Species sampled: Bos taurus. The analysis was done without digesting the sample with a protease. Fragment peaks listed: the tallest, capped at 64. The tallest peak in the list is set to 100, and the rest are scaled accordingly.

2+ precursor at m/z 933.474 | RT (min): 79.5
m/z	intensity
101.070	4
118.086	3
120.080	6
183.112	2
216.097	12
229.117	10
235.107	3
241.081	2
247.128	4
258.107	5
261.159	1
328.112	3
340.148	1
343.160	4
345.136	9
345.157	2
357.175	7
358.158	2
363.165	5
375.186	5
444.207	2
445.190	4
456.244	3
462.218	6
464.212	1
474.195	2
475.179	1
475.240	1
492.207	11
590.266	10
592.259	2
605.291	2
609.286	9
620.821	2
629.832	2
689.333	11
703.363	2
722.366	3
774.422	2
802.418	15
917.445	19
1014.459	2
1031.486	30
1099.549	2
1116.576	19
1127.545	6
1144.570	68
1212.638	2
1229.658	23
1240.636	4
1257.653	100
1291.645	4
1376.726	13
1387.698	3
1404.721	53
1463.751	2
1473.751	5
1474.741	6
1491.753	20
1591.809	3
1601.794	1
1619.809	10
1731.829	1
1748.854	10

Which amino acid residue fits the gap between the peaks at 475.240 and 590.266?
Gap 115.026: aspartate (D), residue mass 115.027.

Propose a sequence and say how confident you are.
{"GRNFDVIDNLIFSQEV": "99%"}

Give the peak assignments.
* 1257.653 = b(11)
* 1144.570 = b(10)
* 1404.721 = b(12)
* 1031.486 = b(9)
* 1229.658 = a(11)
* 1491.753 = b(13)
* 917.445 = b(8)
* 1116.576 = a(10)
* 802.418 = b(7)
* 1376.726 = a(12)
* 216.097 = internal-SQ
* 492.207 = internal-FSQE
* 689.333 = b(6)
* 590.266 = b(5)
* 229.117 = y(2)-H2O
* 1748.854 = b(15)
* 1619.809 = b(14)
* 609.286 = y(5)
* 345.136 = internal-SQE
* 357.175 = y(3)-H2O
* 1127.545 = b(10)-NH3
* 120.080 = imm F
* 462.218 = y(4)
* 363.165 = internal-FSQ
* 1473.751 = b(13)-H2O
* 375.186 = y(3)
* 258.107 = internal-QE
* 247.128 = y(2)
* 445.190 = y(4)-NH3
* 1240.636 = b(11)-NH3
* 343.160 = internal-IDN
* 101.070 = imm Q
* 1387.698 = b(12)-NH3
* 722.366 = y(6)
* 118.086 = y(1)
* 1591.809 = a(14)
* 235.107 = internal-FS
* 456.244 = internal-IDNL
* 592.259 = y(5)-NH3
* 358.158 = y(3)-NH3
* 774.422 = a(7)
* 1463.751 = a(13)
* 1014.459 = b(9)-NH3
* 444.207 = y(4)-H2O
* 345.157 = internal-FSQ-H2O
* 620.821 = b(11)-NH3(2+)
* 261.159 = internal-IF
* 1731.829 = b(15)-NH3
* 475.240 = b(4)
* 1601.794 = b(14)-H2O